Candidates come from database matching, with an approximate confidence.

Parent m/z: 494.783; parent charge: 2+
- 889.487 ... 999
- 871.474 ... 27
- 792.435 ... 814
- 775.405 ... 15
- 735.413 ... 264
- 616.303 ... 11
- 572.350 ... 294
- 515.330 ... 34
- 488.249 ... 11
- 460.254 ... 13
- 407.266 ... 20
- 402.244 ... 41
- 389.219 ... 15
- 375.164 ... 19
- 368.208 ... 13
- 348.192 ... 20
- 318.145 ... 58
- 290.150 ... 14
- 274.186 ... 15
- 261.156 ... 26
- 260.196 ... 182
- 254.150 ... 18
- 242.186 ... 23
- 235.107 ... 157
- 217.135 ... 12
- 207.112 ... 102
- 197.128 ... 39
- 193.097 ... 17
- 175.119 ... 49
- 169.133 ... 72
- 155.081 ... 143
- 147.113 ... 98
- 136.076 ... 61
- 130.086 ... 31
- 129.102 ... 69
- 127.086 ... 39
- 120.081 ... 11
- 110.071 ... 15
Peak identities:
ion	m/z
internal PG-28	127.086
immonium Y	136.076
internal PG	155.081
a2	169.133
y1	175.119
b2	197.128
b3	254.150
y2	274.186
internal PGY	318.145
y6(2+)	368.208
internal PGYG	375.164
y3	402.244
internal PGYGL	488.249
y4	515.330
y5	572.350
internal PGYGLQ	616.303
y6	735.413
y7-17	775.405
y7	792.435
y8	889.487
Sequences that fit:
* VPGYGLQVR, high
Matched intensity: 78% | Neutral mass: 987.551 Da | Order not shown by the fragments: none

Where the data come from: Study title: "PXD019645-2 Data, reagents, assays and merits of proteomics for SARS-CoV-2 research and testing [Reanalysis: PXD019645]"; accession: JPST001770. Proteolytic enzyme: trypsin. The data come from Orbitrap Fusion Lumos.